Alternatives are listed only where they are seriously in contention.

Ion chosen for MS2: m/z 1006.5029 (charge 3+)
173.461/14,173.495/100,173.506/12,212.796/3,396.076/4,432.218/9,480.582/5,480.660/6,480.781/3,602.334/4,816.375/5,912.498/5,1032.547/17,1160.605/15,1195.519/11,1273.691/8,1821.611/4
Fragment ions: 432.218 [y4], 602.334 [y6], 1032.547 [y10], 1160.605 [y12], 1195.519 [b14], 1273.691 [y13]
Rank 1: GPSGEP[Oxidation]GTAGPP[Oxidation]GTPGPQGILGAP[Oxidation]GFLGLP[Oxidation]GSR
Conf.: doubtful
Alternative assignments: none in contention
Measured neutral mass: 3016.487 Da

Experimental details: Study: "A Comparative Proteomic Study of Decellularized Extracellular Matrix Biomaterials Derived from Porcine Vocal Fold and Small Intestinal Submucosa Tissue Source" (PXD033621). The sample was sourced from Sus scrofa. Sample conditions: material: vocal fold; treatment: native (not decellularized). Digestion was done with trypsin. Instrument of acquisition: Orbitrap Fusion.